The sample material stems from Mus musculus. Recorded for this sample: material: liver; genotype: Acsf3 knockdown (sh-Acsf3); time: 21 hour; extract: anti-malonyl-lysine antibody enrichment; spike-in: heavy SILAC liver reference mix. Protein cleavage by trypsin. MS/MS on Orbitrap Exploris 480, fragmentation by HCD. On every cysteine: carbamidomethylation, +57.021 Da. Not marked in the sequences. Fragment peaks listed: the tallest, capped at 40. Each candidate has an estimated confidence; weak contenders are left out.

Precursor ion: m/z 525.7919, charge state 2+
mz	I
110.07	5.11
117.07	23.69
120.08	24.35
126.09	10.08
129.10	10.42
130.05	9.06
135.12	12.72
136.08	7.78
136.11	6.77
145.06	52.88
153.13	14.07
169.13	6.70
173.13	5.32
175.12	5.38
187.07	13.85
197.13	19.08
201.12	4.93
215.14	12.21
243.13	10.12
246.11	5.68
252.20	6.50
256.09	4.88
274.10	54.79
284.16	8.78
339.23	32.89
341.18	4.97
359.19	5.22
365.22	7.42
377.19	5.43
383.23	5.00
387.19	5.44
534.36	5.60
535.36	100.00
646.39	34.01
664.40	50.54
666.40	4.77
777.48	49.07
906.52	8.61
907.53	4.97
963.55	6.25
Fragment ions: 117.07 a2; 135.12 y1-H2O; 136.11 y1-NH3; 145.06 b2; 153.13 y1; 169.13 int. PV-CO; 187.07 int. GE; 197.13 int. PV; 215.14 int. EI-CO; 243.13 int. EI; 246.11 a3; 252.20 y2; 256.09 b3-H2O; 274.10 b3; 284.16 int. PVS; 339.23 y3; 359.19 a4; 383.23 int. PVSV; 387.19 b4; 535.36 y5; 646.39 y6-H2O; 664.40 y6; 777.48 y7; 963.55 y9
Proposed peptide: SGEIEPVSVK(+6)
Probability: 99%
PTMs: a heavy SILAC label on K10
Molecular formula: C39[13C]6H77N11O17
Precursor mass error: -0.7 ppm
Order not shown by the fragments: P6-V7